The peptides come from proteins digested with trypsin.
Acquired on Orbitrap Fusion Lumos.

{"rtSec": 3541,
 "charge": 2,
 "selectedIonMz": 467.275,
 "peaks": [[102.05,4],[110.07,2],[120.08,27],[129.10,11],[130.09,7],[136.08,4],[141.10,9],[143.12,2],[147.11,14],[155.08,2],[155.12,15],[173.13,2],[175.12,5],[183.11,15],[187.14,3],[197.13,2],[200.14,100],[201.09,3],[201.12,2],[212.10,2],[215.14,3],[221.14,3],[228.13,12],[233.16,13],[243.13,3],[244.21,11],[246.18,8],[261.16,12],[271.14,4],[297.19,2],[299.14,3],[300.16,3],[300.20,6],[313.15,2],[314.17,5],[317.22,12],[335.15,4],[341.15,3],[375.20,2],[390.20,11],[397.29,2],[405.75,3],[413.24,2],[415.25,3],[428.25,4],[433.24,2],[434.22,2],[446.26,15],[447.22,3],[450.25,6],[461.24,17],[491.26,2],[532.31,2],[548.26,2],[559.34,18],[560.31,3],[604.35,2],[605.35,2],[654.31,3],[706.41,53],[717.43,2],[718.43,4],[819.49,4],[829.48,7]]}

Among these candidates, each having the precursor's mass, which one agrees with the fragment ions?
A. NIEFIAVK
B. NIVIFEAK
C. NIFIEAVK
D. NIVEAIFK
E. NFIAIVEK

It is C, NIFIEAVK.

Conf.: firm, 99%
Fragment annotation: 147.11 is y_1; 246.18 is y_2; 317.22 is y_3; 446.26 is y_4; 559.34 is y_5; 706.41 is y_6; 228.13 is b_2; 375.20 is b_3; 129.10 is y_1-18; 130.09 is y_1-17; 428.25 is y_4-18; 200.14 is a_2; 201.09 is internal EA; 215.14 is internal IE-28; 233.16 is internal IF-28; 243.13 is internal IE; 261.16 is internal IF; 300.16 is internal EAV; 314.17 is internal IEA; 390.20 is internal FIE; 413.24 is internal IEAV; 461.24 is internal FIEA; 102.05 is immonium E; 120.08 is immonium F